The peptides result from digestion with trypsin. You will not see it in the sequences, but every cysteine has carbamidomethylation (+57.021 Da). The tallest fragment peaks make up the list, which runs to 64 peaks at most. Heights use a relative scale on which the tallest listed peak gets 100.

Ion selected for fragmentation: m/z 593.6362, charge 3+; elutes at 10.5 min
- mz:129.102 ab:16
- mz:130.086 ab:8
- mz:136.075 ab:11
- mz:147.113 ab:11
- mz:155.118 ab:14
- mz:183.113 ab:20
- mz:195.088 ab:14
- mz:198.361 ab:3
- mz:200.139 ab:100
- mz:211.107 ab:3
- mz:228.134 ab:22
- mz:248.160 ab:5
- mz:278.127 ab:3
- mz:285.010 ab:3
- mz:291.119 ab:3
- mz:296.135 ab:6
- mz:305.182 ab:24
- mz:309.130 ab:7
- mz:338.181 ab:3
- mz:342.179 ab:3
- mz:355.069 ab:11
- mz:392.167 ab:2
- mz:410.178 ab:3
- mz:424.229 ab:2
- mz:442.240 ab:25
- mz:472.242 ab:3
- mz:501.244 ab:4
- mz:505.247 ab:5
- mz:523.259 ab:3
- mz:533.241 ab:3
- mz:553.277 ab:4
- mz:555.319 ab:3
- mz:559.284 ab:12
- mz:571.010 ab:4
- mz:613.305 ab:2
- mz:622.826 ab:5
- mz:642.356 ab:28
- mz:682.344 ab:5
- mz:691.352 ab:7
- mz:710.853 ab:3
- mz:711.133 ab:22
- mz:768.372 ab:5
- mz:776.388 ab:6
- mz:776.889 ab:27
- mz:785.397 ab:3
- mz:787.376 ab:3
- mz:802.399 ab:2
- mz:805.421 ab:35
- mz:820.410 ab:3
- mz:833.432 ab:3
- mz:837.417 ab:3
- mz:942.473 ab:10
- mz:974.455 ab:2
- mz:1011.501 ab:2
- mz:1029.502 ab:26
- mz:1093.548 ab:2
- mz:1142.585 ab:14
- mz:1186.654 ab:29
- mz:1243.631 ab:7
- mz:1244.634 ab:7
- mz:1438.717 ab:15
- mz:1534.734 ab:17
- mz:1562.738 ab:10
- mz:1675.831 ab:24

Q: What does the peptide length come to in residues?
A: Residue count: 16.

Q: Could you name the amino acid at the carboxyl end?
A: Lysine, symbol K.

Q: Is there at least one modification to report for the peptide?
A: No.

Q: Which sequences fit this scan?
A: NLNGHTISHYSIHGTK, probability 0.99

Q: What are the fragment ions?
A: [(147.113, "y1"), (248.160, "y2"), (305.182, "y3"), (442.240, "y4"), (555.319, "y5"), (642.356, "y6"), (805.421, "y7"), (942.473, "y8"), (1029.502, "y9"), (1142.585, "y10"), (1243.631, "y11"), (776.388, "y14^2"), (228.134, "b2"), (342.179, "b3"), (837.417, "b8"), (129.102, "y1-H2O"), (130.086, "y1-NH3"), (424.229, "y4-H2O"), (1011.501, "y9-H2O"), (682.344, "y12-NH3^2"), (710.853, "y13-NH3^2"), (1534.734, "y14-NH3"), (211.107, "b2-NH3"), (820.410, "b8-NH3"), (200.139, "a2"), (195.088, "int. GH"), (278.127, "int. GHT-H2O"), (296.135, "int. GHT"), (309.130, "int. NGH"), (338.181, "int. ISH"), (410.178, "int. NGHT"), (501.244, "int. ISHY"), (136.075, "imm Y"), (1244.634, "y11 iso1")]

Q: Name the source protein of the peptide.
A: Methionine aminopeptidase 2 (SMACR_05580, A0A8S8ZGL3), residues 287 to 302.

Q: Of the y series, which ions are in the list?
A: y1, y2, y3, y4, y5, y6, y7, y8, y9, y10, y11 and y14.

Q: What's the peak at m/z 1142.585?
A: The signal at m/z 1142.585 corresponds to y10, namely the last 10 residues (ISHYSIHGTK), charge 1+.

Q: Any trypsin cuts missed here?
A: Missed sites: 0.